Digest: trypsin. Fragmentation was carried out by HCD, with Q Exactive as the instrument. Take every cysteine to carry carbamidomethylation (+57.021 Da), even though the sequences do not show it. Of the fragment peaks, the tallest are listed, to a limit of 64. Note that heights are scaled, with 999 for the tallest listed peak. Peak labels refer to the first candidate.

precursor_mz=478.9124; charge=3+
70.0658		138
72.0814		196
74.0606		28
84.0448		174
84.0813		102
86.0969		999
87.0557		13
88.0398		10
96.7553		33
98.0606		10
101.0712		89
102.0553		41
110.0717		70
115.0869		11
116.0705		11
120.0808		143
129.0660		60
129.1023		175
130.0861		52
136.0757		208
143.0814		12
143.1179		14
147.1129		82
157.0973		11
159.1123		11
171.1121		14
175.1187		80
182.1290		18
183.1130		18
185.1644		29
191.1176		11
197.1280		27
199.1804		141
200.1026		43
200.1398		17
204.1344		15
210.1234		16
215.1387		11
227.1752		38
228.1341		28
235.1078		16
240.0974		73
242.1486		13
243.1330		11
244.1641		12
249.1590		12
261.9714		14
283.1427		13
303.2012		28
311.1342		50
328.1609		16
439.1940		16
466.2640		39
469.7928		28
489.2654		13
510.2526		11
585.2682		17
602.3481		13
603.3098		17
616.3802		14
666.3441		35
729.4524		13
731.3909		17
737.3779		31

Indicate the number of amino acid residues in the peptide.
Residue count: 13.

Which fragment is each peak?
- 147.1129: y1 +K
- 74.0606: y1++
- 303.2012: y3 +GV
- 466.2640: y4 +Y
- 666.3441: y6 +AE
- 737.3779: y7 +A
- 585.2682: b5
- 129.1023: y1-H2O
- 130.0861: y1-NH3
- 240.0974: b2-H2O
- 311.1342: b3-H2O
- 439.1940: b4-H2O
- 102.0553: a1
- 115.0869: int. AA-CO
- 143.0814: int. AA
- 157.0973: int. GV
- 200.1026: int. QA
- 242.1486: int. QL
- 328.1609: int. QAQ
- 72.0814: imm. V
- 84.0448: imm. E-H2O
- 84.0813: imm. K-NH3
- 86.0969: imm. L/I
- 101.0712: imm. Q
- 136.0757: imm. Y

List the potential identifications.
EQAQQLAAEYGVK (confidence 99%)